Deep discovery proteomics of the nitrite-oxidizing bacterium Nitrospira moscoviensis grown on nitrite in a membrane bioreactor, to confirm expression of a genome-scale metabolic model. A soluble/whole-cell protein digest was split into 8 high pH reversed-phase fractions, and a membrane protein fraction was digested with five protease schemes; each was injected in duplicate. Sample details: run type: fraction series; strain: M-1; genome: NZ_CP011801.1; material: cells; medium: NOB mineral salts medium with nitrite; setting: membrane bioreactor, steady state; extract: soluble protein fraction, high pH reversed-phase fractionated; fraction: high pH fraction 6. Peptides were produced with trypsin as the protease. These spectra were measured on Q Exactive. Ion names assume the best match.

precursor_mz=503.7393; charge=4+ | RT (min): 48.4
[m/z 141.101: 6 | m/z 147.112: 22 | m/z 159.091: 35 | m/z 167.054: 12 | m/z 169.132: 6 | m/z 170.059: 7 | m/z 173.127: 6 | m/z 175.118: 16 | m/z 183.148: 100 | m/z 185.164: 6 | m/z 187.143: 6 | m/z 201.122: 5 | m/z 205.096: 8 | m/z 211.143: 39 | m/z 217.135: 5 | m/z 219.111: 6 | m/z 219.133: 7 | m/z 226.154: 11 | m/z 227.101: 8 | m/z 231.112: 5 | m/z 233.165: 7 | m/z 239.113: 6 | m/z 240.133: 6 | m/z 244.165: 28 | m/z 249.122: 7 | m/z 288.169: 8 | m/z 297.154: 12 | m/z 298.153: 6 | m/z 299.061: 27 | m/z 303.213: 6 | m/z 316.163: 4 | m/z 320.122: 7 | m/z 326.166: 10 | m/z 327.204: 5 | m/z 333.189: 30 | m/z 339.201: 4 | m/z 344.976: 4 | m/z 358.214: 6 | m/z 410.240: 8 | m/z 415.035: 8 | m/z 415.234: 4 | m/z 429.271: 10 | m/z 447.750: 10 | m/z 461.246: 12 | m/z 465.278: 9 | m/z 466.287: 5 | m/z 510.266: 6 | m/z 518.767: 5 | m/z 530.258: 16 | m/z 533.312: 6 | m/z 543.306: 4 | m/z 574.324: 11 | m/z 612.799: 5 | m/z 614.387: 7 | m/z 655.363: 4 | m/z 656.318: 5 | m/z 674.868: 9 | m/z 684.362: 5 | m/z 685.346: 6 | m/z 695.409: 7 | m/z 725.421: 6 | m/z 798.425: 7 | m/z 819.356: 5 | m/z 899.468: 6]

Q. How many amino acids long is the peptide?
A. A total of 18 residues.

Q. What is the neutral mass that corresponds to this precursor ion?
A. 2010.928 Da; that is (m/z − 1.00728) times 4.

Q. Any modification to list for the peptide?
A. No, none to report.

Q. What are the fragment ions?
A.
  147.11 y1
  333.19 y2
  533.31 y4
  798.43 y6
  899.47 y7
  518.77 y8++
  612.80 y10++
  656.32 y11++
  211.14 b2
  358.21 b3
  415.23 b4
  530.26 b5
  316.16 y2-NH3
  819.36 y15-NH3++
  183.15 a2
  173.13 int(SI-CO)
  201.12 int(SI)
  205.10 int(FG)
  239.11 int(HT)
  320.12 int(FGD)
  159.09 W immonium

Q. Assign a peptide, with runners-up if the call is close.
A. PIFGDNGSGMHTHQSIWK
Probability correct: 99%
Runners-up: none

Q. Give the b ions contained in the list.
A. b2, b3, b4 and b5.

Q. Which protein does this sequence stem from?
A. Glutamine synthetase (glnA, A0A0K2G9R8), residues 258 to 275.